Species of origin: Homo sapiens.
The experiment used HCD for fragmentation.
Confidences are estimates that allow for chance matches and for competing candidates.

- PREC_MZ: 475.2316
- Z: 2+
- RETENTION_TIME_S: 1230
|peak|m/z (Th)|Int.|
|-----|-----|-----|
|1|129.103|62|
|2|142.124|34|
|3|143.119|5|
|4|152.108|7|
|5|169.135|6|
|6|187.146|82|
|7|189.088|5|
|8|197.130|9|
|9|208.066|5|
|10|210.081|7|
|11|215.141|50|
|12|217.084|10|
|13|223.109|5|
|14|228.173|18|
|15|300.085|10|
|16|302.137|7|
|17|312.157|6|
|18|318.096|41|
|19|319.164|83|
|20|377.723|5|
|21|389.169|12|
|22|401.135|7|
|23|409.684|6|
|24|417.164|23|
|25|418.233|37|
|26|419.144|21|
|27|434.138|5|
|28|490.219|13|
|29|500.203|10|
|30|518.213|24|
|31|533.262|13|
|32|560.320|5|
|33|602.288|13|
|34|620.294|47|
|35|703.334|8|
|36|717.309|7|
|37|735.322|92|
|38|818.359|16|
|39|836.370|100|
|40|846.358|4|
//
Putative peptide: ITDSDVKGD (confidence 0.99)
PTMs: none | Molecular formula: C38H64N10O18 | Precursor mass error: +9.1 ppm | Matched intensity: 76% | Source protein: Izumo sperm-egg fusion protein 1 (IZUMO1, Q8IYV9) | Position in protein: 97-105 | Taxon: Homo sapiens | Measured neutral mass: 948.449 Da | Residues the ladder does not order: K7-D9
Labelled peaks: 187.146 is a2+, 189.088 is int TD-CO, 197.130 is b2-H2O+, 215.141 is b2+, 217.084 is int TD, 228.173 is int VK, 300.085 is int DSD-H2O, 302.137 is y3-NH3+, 312.157 is b3-H2O+, 318.096 is int DSD, 319.164 is y3+, 409.684 is y8-H2O++, 417.164 is int DSDV, 418.233 is y4+, 419.144 is int TDSD, 533.262 is y5+, 602.288 is y6-H2O+, 620.294 is y6+, 717.309 is y7-H2O+, 735.322 is y7+, 818.359 is y8-H2O+, 836.370 is y8+